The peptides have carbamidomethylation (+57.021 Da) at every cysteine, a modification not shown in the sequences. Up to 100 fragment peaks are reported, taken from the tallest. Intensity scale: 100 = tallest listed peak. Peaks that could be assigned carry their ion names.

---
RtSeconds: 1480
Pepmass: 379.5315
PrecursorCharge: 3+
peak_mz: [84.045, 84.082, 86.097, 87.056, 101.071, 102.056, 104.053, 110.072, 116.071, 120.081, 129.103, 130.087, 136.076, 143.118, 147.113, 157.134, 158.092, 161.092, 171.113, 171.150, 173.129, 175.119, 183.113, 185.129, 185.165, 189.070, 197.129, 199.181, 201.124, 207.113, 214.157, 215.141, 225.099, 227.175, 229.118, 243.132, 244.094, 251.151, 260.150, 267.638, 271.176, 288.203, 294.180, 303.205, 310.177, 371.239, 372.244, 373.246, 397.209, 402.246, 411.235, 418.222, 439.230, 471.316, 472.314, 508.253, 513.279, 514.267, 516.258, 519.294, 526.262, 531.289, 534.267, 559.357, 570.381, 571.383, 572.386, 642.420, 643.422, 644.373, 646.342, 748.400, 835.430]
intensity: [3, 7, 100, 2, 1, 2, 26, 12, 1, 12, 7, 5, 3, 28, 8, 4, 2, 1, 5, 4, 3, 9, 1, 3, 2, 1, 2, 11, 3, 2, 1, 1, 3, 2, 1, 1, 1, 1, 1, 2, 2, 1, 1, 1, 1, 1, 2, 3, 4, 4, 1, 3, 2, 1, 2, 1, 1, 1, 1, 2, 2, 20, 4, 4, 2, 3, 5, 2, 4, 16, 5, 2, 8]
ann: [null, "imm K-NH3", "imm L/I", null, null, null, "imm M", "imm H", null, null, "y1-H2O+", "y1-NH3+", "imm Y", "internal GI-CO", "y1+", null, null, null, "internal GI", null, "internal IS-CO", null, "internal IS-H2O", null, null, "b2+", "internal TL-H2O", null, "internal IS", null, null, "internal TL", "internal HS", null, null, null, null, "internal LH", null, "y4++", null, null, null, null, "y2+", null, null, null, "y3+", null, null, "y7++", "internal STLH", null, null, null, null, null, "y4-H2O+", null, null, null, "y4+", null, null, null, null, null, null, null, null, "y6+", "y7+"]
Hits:
1) MGISTLHSYK (prob. 0.99)
Modifications: none; Chemical formula: C50H81N13O15S; Theoretical neutral mass: 1135.5696 Da; Precursor error: +2.7 ppm; Bonds covered: 7 of 9; Residues the ladder does not order: M1-G2, T5-L6

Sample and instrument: Proteins were subjected to digestion with trypsin. How were the ions fragmented? By HCD.